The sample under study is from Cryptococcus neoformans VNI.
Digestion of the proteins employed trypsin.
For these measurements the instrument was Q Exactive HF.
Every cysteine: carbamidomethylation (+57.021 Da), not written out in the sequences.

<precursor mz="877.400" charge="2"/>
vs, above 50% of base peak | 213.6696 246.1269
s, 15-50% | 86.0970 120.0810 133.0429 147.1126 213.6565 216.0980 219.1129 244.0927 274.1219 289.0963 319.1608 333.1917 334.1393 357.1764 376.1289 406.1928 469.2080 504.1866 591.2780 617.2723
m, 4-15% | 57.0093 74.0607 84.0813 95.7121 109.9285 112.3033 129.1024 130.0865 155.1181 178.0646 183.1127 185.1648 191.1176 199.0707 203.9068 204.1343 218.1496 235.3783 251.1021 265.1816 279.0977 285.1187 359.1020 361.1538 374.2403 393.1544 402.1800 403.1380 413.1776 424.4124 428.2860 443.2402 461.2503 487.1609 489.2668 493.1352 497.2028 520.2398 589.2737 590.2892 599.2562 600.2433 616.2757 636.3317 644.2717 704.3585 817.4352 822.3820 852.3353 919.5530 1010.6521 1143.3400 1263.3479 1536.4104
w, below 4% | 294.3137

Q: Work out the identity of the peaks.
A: 147.1126 is y_1, 218.1496 is y_2, 374.2403 is y_4, 489.2668 is y_5, 636.3317 is y_6, 274.1219 is b_2, 361.1538 is b_3, 129.1024 is y_1-H2O, 130.0865 is y_1-NH3, 133.0429 is a_1, 246.1269 is a_2, 84.0813 is Imm-K-NH3, 86.0970 is Imm-L/I, 120.0810 is Imm-F

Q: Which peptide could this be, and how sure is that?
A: CISEEQLEEFDGVAK
P(correct): 0.99
Other possibilities: none in contention

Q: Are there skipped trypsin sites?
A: It has none.

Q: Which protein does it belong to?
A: Hydroxymethylglutaryl-CoA synthase (CNAG_03311, J9VPZ2), residues 26 to 40.

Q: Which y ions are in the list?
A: y1, y2, y4, y5 and y6.

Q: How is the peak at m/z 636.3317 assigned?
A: Peak at m/z 636.3317, assigned y_6: the last 6 residues (FDGVAK), charge 1+.